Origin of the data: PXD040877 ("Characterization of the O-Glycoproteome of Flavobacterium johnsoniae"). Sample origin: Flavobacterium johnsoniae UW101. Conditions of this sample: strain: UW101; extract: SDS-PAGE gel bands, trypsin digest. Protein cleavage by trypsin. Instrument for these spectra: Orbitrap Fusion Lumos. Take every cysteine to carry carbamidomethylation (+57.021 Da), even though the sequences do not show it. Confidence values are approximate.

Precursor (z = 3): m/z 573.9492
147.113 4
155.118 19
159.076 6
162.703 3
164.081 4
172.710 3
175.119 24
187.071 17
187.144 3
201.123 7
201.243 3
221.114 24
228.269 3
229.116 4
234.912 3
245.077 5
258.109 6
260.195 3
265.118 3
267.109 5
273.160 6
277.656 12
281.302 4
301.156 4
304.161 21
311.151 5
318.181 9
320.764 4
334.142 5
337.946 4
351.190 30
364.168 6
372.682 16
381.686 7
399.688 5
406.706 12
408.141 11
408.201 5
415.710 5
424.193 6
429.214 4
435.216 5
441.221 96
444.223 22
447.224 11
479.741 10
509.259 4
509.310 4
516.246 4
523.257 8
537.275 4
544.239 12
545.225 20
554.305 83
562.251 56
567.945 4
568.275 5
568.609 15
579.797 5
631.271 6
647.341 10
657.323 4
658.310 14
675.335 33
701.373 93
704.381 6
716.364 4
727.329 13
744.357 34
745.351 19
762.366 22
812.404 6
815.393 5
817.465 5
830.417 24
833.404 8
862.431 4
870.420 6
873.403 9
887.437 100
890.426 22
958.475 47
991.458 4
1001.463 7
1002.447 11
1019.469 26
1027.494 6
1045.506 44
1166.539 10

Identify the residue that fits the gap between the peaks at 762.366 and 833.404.
Taking the difference yields 71.038, in agreement with alanine (A), residue mass 71.037.

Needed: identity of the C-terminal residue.
Arginine [R].

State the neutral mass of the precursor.
Subtract 1.00728 from the m/z and multiply the result by 3: 1718.826 Da.

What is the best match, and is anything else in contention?
  [Delta:H(2)C(2)]-KYEDISAGEFLHER (confidence 90%)

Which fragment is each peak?
155.118: b1
159.076: int SA
175.119: y1
187.071: int GE
201.123: int IS
221.114: y3²⁺
229.116: int DI
245.077: int ED
258.109: int AGE
267.109: int HE
277.656: y4²⁺
301.156: b2-NH3
304.161: y2
318.181: b2
334.142: int GEF
351.190: y5²⁺
372.682: b6-H2O²⁺
381.686: b6²⁺
406.706: y6-H2O²⁺
408.141: int YED
408.201: b7-H2O²⁺
415.710: y6²⁺
424.193: y3-NH3
429.214: b3-H2O
435.216: y7-H2O²⁺
441.221: y3
444.223: y7²⁺
447.224: b3
479.741: y8²⁺
523.257: y9²⁺
537.275: y4-NH3
544.239: b4-H2O
545.225: b4-NH3
554.305: y4
562.251: b4
567.945: p-H2O³⁺
568.275: p-NH3³⁺
579.797: y10²⁺
647.341: a5
657.323: b5-H2O
658.310: b5-NH3
675.335: b5
701.373: y5
744.357: b6-H2O
762.366: b6
812.404: y6-H2O
815.393: b7-H2O
830.417: y6
833.404: b7
862.431: a8
873.403: b8-NH3
887.437: y7
890.426: b8
958.475: y8
1001.463: b9-H2O
1002.447: b9-NH3
1019.469: b9
1027.494: y9-H2O
1045.506: y9
1166.539: b10

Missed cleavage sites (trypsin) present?
1 skipped, after K1.